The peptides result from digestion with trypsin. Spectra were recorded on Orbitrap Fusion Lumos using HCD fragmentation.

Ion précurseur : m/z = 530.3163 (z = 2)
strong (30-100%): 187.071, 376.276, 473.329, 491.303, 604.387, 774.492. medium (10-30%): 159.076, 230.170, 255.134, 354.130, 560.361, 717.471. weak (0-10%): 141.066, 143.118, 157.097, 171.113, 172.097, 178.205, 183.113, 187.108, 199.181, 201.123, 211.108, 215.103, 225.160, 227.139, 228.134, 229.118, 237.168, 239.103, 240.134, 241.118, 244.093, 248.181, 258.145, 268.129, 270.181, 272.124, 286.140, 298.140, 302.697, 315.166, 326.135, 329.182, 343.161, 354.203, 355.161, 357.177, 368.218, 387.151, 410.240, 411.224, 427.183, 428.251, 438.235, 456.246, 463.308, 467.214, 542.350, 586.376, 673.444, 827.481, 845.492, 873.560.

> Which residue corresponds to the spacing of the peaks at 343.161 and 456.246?
A gap of 113.085 fits leucine or isoleucine (L/I), residue mass 113.084.

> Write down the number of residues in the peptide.
8 residues long.

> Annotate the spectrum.
376.276	y1
491.303	y2
604.387	y3
717.471	y4
774.492	y5
873.560	y6
187.071	b2
286.140	b3
343.161	b4
456.246	b5
586.376	y3-H2O
268.129	b3-H2O
438.235	b5-H2O
159.076	a2
258.145	a3
315.166	a4
428.251	a5
143.118	int. GL-CO
157.097	int. VG
171.113	int. GL
201.123	int. EV-CO
211.108	int. EV-H2O
229.118	int. EV
270.181	int. VGL
230.170	tag ion

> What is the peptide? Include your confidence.
GEVGLLDK[TMT6plex] (confident)

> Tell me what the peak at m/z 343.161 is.
The annotation at m/z 343.161 is b4, which stands for the first 4 residues (GEVG), charge 1+.